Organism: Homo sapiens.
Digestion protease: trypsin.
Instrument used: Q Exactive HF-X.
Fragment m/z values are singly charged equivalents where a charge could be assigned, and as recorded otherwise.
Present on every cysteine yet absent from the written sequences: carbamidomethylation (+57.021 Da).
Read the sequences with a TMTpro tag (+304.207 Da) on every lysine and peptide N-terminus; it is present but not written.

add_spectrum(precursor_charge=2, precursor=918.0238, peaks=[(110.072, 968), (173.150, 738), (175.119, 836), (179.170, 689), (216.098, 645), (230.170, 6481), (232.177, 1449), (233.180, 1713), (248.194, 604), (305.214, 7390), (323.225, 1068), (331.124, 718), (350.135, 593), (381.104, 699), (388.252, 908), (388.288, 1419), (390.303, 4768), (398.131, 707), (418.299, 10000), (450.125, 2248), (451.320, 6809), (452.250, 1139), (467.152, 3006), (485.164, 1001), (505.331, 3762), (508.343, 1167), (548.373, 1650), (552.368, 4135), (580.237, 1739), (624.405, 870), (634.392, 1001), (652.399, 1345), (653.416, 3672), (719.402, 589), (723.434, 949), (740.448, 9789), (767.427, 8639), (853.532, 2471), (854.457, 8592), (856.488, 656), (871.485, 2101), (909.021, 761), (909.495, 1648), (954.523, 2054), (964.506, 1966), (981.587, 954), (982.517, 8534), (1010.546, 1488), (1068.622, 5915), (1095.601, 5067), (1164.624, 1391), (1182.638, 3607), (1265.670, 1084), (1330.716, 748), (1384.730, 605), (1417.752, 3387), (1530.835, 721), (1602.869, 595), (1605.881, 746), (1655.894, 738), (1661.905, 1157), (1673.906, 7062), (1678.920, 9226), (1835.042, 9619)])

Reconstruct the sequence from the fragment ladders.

A precursor at m/z 918.0238 with charge 2+ means a neutral mass of 1834.033 Da.

y series, C-terminal residue first, counted from water plus a proton (19.018):
y1 451.320: +432.302 = K(+304.21)
y2 552.368: +101.048 = T
y3 653.416: +101.048 = T
y4 740.448: +87.032 = S
y5 853.532: +113.084 = L/I
y6 981.587: +128.055 = Q
y7 1068.622: +87.035 = S
y9 1330.716: +262.094 = maybe D + F, or M + M; order not shown
y10 1417.752: +87.036 = S
Delta (MH+ - last y): 417.29 = L/I with the terminal +304.21

b series | from N-terminus | start H+ (1.007):
b1 418.299: +417.292 = L/I with the terminal +304.21
b2 505.331: +87.032 = S
b3 652.399: +147.068 = F
b4 767.427: +115.028 = D
b5 854.457: +87.030 = S
b6 982.517: +128.060 = Q
b7 1095.601: +113.084 = L/I
b8 1182.638: +87.037 = S
b10 1384.730: +202.092 = maybe A + M, or T + T; order not shown
Last b ion to whole peptide (MH+, less water): 432.30 = K(+304.21)

The peptide ISFDSQISTTK is the match, with a theoretical mass of 1834.033 Da. Note that the steps do not separate L from I.

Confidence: very high, 99%
Assigned peaks:
int(SQ): 216.098
tag ion: 305.214
int(DSQ): 331.124
int(SFD): 350.135
a1: 390.303
b1: 418.299
y1: 451.320
b2: 505.331
y2: 552.368
a3: 624.405
b3-H2O: 634.392
b3: 652.399
y3: 653.416
y4: 740.448
b4: 767.427
y5: 853.532
b5: 854.457
p-H2O^2+: 909.021
a6: 954.523
b6-H2O: 964.506
y6: 981.587
b6: 982.517
y7: 1068.622
b7: 1095.601
b8-H2O: 1164.624
b8: 1182.638
b9-H2O: 1265.670
y9: 1330.716
b10: 1384.730
y10: 1417.752
p: 1835.042